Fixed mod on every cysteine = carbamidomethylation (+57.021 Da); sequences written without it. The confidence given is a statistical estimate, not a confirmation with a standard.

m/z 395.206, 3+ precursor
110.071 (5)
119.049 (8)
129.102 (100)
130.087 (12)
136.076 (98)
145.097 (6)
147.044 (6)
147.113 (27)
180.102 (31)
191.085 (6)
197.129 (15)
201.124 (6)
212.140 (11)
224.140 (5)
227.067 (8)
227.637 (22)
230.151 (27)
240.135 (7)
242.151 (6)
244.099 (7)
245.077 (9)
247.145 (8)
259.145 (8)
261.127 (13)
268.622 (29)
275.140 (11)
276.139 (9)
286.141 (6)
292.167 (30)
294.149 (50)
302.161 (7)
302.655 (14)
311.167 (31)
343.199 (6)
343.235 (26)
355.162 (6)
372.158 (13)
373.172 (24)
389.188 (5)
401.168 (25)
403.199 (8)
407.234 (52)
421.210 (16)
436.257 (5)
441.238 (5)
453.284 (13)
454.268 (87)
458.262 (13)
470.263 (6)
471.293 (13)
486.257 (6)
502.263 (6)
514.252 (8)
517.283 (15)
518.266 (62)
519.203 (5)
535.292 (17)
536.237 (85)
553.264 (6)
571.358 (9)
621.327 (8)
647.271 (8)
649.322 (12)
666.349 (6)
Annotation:
  147.113 y1
  294.149 y2
  407.234 y3
  535.292 y4
  292.167 b2
  421.210 b3
  536.237 b4
  268.622 b4^2
  649.322 b5
  129.102 y1-18
  130.087 y1-17
  230.151 y2-64
  276.139 y2-18
  343.235 y3-64
  471.293 y4-64
  517.283 y4-18
  518.266 y4-17
  502.263 y8-17^2
  275.140 b2-17
  403.199 b3-18
  621.327 a5
  227.067 int ED-18
  242.151 int IQ
  245.077 int ED
  261.127 int LM(+15.99)
  355.162 int KED-18
  373.172 int KED
  389.188 int QLM(+15.99)
  470.263 int DIQL
  486.257 int KEDI
  136.076 immonium Y
Potential peptides:
1) YKEDIQLM(+15.99)K, very high, 99%
Molecular formula: C52H86N12O17S | Calculated mass: 1182.5955 Da | Matched intensity: 66% | Cleavages seen: 7 of 8 | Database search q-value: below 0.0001 | Neutral mass: 1182.596 Da | Order not shown by the fragments: Y1-K2

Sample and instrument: Sample source (organism): Arabidopsis thaliana. Recorded for this sample: material: whole seedlings; time: 11 days old. Protease for the digest: trypsin. Spectra from Orbitrap Fusion Lumos, fragmentation method HCD.